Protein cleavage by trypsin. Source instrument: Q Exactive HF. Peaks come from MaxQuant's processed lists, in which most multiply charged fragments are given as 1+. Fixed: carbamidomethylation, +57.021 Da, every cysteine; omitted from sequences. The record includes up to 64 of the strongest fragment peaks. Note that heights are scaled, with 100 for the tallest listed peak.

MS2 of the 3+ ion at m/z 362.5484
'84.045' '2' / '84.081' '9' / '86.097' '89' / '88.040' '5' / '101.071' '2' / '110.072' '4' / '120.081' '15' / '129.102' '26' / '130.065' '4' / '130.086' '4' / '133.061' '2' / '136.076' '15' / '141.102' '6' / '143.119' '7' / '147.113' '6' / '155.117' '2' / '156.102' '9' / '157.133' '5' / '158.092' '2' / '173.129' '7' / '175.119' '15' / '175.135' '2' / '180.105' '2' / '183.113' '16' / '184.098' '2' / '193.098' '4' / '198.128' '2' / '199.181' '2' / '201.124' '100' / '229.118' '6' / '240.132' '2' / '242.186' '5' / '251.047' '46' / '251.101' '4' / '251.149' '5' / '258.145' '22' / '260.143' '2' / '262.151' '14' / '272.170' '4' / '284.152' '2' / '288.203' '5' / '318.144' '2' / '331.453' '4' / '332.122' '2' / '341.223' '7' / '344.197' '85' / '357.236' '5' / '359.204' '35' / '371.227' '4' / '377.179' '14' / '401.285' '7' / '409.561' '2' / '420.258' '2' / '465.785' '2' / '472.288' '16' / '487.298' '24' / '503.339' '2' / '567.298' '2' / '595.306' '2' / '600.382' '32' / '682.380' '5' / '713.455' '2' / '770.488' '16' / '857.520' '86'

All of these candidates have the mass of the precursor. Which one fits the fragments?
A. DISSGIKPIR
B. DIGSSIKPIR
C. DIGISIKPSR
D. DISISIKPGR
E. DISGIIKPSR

E, that is, DISGIIKPSR.

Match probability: 0.99
What each peak is: 84.081 is imm. K-NH3, 86.097 is imm. L/I, 88.040 is a1+, 158.092 is y1-NH3+, 175.119 is y1+, 180.105 is y3++, 201.124 is a2+, 229.118 is b2+, 240.132 is ISG-H2O internal, 242.186 is IK internal, 258.145 is ISG internal, 262.151 is y2+, 357.236 is y6++, 359.204 is y3+, 371.227 is ISGI internal, 420.258 is y8-H2O++, 487.298 is y4+, 600.382 is y5+, 770.488 is y7+, 857.520 is y8+